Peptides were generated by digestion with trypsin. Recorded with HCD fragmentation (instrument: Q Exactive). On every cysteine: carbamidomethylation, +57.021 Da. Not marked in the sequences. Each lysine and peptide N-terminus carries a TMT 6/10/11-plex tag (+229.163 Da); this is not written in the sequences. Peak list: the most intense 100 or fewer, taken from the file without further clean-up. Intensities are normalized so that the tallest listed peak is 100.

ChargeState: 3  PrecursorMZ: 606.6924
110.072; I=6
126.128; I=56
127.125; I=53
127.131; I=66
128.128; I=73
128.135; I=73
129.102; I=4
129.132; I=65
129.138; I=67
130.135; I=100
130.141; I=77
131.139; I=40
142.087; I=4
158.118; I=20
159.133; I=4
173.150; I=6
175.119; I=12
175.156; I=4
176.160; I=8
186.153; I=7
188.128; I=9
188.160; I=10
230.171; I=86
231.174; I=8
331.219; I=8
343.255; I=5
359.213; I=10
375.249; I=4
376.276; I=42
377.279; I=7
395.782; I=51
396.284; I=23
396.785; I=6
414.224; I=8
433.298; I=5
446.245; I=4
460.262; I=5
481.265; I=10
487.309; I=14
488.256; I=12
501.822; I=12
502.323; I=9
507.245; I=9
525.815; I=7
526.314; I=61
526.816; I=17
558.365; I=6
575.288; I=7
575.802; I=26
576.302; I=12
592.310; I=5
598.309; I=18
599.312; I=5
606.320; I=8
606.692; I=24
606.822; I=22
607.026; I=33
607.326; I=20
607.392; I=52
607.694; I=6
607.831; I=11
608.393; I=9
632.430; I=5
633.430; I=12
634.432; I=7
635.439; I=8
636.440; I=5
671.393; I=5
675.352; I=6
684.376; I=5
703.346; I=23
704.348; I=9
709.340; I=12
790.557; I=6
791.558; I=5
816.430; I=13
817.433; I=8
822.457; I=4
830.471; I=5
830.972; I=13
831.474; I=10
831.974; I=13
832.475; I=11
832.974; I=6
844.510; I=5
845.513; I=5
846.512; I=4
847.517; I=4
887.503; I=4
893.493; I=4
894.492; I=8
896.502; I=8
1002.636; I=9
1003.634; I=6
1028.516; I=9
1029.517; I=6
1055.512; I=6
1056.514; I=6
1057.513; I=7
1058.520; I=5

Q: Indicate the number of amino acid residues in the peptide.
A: Number of residues: 10.

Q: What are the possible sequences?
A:
  EESQLPDGKK, probability 0.98

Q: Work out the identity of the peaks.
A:
- reporter ion, 126.128
- reporter ion, 127.125
- reporter ion, 127.131
- reporter ion, 128.128
- reporter ion, 128.135
- reporter ion, 129.132
- reporter ion, 129.138
- reporter ion, 130.135
- reporter ion, 130.141
- reporter ion, 131.139
- cleaved tag, 230.171
- cleaved tag isotope, 231.174
- a1, 331.219
- b1, 359.213
- y1, 376.276
- y1 isotope, 377.279
- y3 2+, 395.782
- y3 2+ isotope, 396.284
- y3 2+ 2nd isotope, 396.785
- a2, 460.262
- b2, 488.256
- y5 2+, 501.822
- y5 2+ isotope, 502.323
- y6 2+, 558.365
- b3, 575.288
- parent 3+, 606.692
- parent 3+ isotope, 607.026
- a4, 675.352
- b4, 703.346
- b4 isotope, 704.348
- y3, 790.557
- y3 isotope, 791.558
- b5, 816.430
- b5 isotope, 817.433
- y5, 1002.636
- y5 isotope, 1003.634
- b7, 1028.516
- b7 isotope, 1029.517

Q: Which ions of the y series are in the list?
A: y1, y3, y5 and y6.

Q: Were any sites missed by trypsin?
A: Yes; the enzyme missed 1, after K9.